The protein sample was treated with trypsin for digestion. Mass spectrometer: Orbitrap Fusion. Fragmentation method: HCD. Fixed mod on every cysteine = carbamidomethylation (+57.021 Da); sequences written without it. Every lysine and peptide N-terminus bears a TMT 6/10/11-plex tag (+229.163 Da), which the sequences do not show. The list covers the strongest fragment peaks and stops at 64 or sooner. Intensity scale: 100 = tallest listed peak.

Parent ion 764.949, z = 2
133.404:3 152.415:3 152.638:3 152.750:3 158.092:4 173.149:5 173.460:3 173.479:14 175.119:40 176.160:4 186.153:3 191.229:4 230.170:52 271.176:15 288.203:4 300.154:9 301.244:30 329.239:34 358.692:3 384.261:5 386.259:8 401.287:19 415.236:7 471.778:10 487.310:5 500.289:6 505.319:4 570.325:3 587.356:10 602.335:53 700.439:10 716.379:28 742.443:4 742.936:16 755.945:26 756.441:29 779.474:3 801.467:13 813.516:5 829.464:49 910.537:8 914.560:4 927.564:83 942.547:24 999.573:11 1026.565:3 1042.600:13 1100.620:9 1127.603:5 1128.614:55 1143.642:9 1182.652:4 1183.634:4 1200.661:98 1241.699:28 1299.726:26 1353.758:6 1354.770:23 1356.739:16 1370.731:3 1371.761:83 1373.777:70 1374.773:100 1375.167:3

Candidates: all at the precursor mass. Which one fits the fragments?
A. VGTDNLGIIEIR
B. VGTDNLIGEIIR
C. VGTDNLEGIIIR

B: VGTDNLIGEIIR. b and y ions matched: 17 for A, 21 for B and 18 for C.

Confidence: confident
Fragment annotation: 1200.661 y11 | 927.564 y8 | 1128.614 b9 | 602.335 b4 | 230.170 intact tag | 829.464 b6 | 175.119 y1 | 329.239 b1 | 301.244 a1 | 756.441 p-NH3(2+) | 716.379 b5 | 1241.699 b10 | 755.945 p-H2O(2+) | 942.547 b7 | 1354.770 b11 | 401.287 y3 | 271.176 y2-NH3 | 1042.600 y9 | 801.467 a6 | 999.573 b8 | 587.356 y5 | 700.439 y6 | 1143.642 y10 | 300.154 IGE internal | 1100.620 a9 | 386.259 b2 | 910.537 y8-NH3 | 487.310 b3 | 813.516 y7 | 384.261 y3-NH3 | 288.203 y2 | 1182.652 y11-H2O | 158.092 y1-NH3 | 1183.634 y11-NH3 | 570.325 y5-NH3